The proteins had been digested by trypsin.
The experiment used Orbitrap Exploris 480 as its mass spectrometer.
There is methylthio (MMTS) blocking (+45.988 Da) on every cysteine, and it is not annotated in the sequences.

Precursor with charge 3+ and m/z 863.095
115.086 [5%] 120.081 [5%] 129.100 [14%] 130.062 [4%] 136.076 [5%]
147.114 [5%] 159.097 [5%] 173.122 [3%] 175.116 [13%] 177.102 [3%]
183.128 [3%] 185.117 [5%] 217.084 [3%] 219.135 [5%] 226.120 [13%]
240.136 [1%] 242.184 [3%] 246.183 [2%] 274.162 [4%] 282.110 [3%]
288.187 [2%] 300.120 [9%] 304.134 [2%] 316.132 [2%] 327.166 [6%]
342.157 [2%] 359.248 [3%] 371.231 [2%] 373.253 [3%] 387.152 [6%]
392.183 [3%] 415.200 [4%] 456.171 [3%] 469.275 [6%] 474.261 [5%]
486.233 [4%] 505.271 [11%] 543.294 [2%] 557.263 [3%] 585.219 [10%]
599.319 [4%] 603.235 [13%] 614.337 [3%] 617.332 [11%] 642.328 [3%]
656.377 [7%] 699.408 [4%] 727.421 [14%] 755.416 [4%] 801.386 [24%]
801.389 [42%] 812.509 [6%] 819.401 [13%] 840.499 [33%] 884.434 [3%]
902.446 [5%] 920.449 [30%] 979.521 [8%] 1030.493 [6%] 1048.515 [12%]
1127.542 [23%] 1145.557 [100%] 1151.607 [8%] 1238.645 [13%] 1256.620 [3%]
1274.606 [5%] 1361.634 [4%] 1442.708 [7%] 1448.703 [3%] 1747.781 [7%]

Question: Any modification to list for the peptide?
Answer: Yep: oxidation on W17.

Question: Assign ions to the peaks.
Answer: 175.116 y1+, 373.253 y3+, 617.332 y5+, 819.401 y6+, 920.449 y7+, 1048.515 y8+, 1145.557 y9+, 1274.606 y10+, 1361.634 y11+, 1747.781 y15+, 242.184 b2+, 371.231 b3+, 656.377 b5+, 727.421 b6+, 840.499 b7+, 469.275 b8++, 1442.708 b13+, 599.319 y5-H2O+, 801.389 y6-H2O+, 902.446 y7-H2O+, 1030.493 y8-H2O+, 1127.542 y9-H2O+, 812.509 a7+, 217.084 internal SE, 226.120 internal PQ, 282.110 internal PSD-H2O, 300.120 internal PSD, 316.132 internal EW, 327.166 internal PQT, 387.152 internal PSDS, 415.200 internal EWV, 486.233 internal EWVA, 543.294 internal KEWV

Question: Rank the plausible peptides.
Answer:
- LKEWVAIPSDSSEPQTW(+15.99)DEVVR, probability 0.90

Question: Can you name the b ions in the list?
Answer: b2, b3, b5, b6, b7, b8 and b13.

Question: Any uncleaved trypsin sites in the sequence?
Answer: Missed after K2; count 1.